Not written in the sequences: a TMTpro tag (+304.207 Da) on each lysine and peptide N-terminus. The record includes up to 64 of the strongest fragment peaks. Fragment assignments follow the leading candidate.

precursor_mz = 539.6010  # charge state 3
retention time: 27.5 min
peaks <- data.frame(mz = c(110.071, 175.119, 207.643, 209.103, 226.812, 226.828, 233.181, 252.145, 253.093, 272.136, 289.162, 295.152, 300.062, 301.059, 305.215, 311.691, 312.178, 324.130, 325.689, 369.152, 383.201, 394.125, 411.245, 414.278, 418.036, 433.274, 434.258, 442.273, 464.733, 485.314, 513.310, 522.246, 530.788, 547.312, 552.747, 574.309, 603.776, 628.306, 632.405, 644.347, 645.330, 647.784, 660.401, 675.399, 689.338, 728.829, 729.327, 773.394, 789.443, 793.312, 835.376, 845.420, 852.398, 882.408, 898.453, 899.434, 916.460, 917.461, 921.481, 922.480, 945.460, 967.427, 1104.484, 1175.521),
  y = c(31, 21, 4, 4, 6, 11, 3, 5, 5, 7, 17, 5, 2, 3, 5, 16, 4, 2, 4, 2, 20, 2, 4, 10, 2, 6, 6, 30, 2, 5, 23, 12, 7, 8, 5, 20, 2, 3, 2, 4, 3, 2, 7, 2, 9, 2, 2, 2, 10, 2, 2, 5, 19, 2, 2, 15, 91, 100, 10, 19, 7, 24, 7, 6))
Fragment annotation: 175.119 [y1+ +R], 312.178 [y2+ +H], 411.245 [y3+ +V], 574.309 [y4+ +Y], 689.338 [y5+ +D], 852.398 [y6+ +Y], 967.427 [y7+ +D], 1104.484 [y8+ +H], 552.747 [y8++], 1175.521 [y9+ +A], 442.273 [b1+ +H], 513.310 [b2+ +A], 325.689 [b3++ +H], 383.201 [b4++ +D], 464.733 [b5++ +Y], 522.246 [b6++ +D], 603.776 [b7++ +Y], 295.152 [y2-NH3+], 835.376 [y6-NH3+], 414.278 [a1+], 485.314 [a2+], 324.130 [AHD internal], 394.125 [DYD internal], 110.071 [H immonium], 305.215 [tag ion]
Proposed sequence: HAHDYDYVHR
Confidence in the match: 99%
PTMs: only the fixed ones | Formula: C66[13C]7H102N20[15N]2O20 | Mass error: -0.3 ppm | Matched intensity: 40% | Bond coverage: 9 of 9 | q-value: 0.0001 | Precursor neutral mass: 1615.781 Da | Residues whose order the peaks leave open: none

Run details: Digestion protease: trypsin. Run on Orbitrap Fusion Lumos.